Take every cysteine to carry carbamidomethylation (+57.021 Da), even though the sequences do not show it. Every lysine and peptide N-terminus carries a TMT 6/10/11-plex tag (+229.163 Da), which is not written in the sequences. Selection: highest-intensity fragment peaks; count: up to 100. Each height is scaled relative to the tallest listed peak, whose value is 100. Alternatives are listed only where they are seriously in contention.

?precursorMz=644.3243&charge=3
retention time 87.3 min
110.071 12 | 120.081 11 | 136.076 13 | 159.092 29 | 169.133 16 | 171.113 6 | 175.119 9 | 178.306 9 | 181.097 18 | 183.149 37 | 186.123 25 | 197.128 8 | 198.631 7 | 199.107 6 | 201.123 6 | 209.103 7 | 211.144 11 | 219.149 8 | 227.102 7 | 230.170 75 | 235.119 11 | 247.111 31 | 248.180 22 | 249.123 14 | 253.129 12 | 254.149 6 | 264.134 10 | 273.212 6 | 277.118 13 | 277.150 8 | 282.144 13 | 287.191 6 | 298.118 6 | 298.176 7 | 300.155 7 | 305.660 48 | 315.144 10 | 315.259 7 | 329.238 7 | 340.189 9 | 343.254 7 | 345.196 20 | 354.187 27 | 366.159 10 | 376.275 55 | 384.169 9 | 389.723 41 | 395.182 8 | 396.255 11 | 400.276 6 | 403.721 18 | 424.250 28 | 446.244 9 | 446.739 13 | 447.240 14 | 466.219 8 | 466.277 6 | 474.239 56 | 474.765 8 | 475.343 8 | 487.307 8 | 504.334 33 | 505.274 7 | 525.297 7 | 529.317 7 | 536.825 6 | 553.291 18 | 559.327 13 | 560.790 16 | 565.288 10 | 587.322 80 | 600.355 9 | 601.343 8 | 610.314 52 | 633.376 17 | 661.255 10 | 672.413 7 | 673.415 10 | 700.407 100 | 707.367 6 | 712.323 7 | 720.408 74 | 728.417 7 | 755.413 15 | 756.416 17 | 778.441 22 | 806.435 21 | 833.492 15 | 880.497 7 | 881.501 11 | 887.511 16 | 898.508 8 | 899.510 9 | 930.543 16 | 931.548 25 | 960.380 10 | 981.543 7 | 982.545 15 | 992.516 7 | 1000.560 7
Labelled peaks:
247.111  y2 +PM
384.169  y3 +H
712.323  y6 +AWA
287.191  b1 +G
424.250  b2 +H
553.291  b3 +E
277.150  b3(2+)
610.314  b4 +G
305.660  b4(2+)
707.367  b5 +P
354.187  b5(2+)
806.435  b6 +V
403.721  b6(2+)
992.516  b7 +W
560.790  b8(2+) +Q
366.159  y3-H2O
396.255  a2
525.297  a3
778.441  a6
254.149  int GPV
395.182  int WAH
466.219  int AWAH
110.071  Imm-H
159.092  Imm-W
230.170  tag ion
Top hit: GHEGPVWQVAWAHPM, confident, 99%
Modifications: only the fixed ones; Chemical formula: C87[13C]4H128N23[15N]O21S; Monoisotopic mass: 1929.9511 Da; Error: -0.0 ppm; Matched intensity: 29%; Source protein: Protein SEC13 homolog (Sec13, Q9D1M0); Location: 55-69; Taxon: Mus musculus; Order taken from the database: A10-A12, P14-M15

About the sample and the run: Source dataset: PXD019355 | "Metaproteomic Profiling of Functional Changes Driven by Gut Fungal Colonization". organism=Mus musculus. Recorded for this sample: material: jejunal tissue. For digestion, trypsin was used. How were the spectra acquired? On Orbitrap Fusion Lumos, using HCD.